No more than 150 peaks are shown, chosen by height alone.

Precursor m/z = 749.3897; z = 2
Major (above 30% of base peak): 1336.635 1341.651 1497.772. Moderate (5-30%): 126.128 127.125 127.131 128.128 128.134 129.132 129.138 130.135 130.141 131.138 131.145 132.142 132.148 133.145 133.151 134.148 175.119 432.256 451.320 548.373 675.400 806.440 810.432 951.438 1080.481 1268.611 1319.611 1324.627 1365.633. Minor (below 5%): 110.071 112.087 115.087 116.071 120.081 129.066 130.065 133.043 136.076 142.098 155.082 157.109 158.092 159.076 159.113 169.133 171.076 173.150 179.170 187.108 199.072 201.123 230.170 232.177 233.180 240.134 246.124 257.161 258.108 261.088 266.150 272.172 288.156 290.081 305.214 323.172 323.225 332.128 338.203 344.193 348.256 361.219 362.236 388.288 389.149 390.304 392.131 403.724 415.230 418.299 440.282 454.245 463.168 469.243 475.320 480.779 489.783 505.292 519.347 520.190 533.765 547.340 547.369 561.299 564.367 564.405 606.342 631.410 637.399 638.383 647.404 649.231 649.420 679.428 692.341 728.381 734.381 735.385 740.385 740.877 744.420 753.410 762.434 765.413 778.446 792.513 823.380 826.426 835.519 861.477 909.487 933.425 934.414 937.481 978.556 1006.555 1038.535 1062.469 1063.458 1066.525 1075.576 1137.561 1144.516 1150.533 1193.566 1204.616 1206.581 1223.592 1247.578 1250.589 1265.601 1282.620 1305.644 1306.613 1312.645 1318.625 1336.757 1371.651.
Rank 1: [+304.2071]-LEQMMEASVR
Conf.: high
Elemental formula: C56[13C]7H109N15[15N]2O20S2; Calculated monoisotopic mass: 1496.7652 Da; Intensity explained: 60%; Bond coverage: 8 of 9; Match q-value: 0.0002; Observed mass: 1496.765 Da; Order taken from the database: S8-V9
Fragment ions: precursor+ at 1497.772; reporter at 128.134; reporter at 133.145; reporter at 129.138; reporter at 127.125; reporter at 126.128; reporter at 134.148; reporter at 128.128; reporter at 133.151; reporter at 130.135; reporter at 131.145; reporter at 130.141; reporter at 127.131; reporter at 131.138; reporter at 132.142; reporter at 129.132; reporter at 132.148; y1+ at 175.119; b4+ at 806.440; y4+ at 432.256; y9+ at 1080.481; y8+ at 951.438; b3+ at 675.400; b1+ at 418.299; b6+ at 1066.525; b5+ at 937.481; b2+ at 547.340; cleaved tag at 305.214; y7+ at 823.380; a1+ at 390.304; y6+ at 692.341; b7+ at 1137.561; precursor-H2O++ at 740.385; b8-H2O+ at 1206.581; y1-NH3+ at 158.092; y5+ at 561.299; y8-NH3+ at 934.414; y3+ at 361.219; y2-NH3+ at 257.161; y3-NH3+ at 344.193; a4+ at 778.446; precursor-NH3++ at 740.877; a3+ at 647.404; a6+ at 1038.535; y8-H2O+ at 933.425; R-NH3 immonium at 112.087; y4-NH3+ at 415.230; a5+ at 909.487; b9-H2O+ at 1305.644; y9-H2O+ at 1062.469; y9-NH3+ at 1063.458; a2+ at 519.347; y1-H2O+ at 157.109

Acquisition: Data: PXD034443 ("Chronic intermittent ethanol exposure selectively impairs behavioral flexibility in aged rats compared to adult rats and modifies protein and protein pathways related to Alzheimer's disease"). Material from Rattus norvegicus was analysed. Conditions of this sample: material: hippocampus; time: young adult (8 weeks old at start); tmt mix: ethanol gavage and water gavage rats; fraction: 1. Protease used: trypsin. Spectra from Q Exactive HF.